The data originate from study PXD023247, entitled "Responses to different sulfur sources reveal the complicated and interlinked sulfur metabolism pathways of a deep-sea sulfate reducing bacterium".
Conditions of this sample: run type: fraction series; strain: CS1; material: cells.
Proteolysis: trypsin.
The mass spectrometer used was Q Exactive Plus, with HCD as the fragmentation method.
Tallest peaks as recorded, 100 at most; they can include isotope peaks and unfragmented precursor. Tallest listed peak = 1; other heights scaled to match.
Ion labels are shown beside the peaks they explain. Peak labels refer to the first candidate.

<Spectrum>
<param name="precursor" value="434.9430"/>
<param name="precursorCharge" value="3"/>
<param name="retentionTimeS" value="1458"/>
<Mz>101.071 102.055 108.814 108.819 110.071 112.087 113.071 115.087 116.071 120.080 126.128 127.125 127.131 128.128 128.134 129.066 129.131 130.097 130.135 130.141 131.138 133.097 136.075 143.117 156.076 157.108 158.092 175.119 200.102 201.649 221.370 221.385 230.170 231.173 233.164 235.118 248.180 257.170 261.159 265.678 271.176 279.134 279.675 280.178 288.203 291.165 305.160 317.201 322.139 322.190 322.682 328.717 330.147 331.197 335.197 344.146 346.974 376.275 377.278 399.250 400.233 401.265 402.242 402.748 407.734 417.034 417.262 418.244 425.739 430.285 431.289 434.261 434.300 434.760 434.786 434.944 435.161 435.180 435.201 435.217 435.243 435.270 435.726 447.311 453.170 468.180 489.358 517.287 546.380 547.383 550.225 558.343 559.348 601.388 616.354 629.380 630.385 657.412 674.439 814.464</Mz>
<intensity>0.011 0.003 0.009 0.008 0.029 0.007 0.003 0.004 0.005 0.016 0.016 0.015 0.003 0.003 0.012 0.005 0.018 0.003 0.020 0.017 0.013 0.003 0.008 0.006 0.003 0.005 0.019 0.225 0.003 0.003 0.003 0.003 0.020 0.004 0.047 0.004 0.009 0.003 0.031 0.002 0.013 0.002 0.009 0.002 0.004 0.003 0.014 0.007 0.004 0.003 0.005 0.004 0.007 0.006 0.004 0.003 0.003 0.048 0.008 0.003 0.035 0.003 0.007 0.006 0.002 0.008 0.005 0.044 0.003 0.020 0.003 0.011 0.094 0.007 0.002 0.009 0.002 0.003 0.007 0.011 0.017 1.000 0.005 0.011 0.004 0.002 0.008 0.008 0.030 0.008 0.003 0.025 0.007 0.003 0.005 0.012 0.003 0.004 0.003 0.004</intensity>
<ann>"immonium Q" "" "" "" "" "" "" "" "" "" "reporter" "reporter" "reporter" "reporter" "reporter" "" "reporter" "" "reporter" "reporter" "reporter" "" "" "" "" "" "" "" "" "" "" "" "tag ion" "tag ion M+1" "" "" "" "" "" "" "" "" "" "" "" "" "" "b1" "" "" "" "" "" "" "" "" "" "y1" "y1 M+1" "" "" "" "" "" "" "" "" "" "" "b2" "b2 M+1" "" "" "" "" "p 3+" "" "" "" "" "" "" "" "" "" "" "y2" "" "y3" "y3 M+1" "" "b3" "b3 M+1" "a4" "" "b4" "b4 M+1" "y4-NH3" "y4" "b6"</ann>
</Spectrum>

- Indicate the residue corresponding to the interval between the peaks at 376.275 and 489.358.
  Gap: 113.083 | Match: leucine or isoleucine (L/I) | Residue mass: 113.084

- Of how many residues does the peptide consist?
  8 residues.

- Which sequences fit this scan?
  (tmt)-SIQAQGIK(tmt)
Match probability: 99%

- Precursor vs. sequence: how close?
  By calculation the m/z is 434.9430, which means an error of -0.1 ppm.

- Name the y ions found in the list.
  y1, y2, y3 and y4.

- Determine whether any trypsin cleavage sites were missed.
  Count: 0.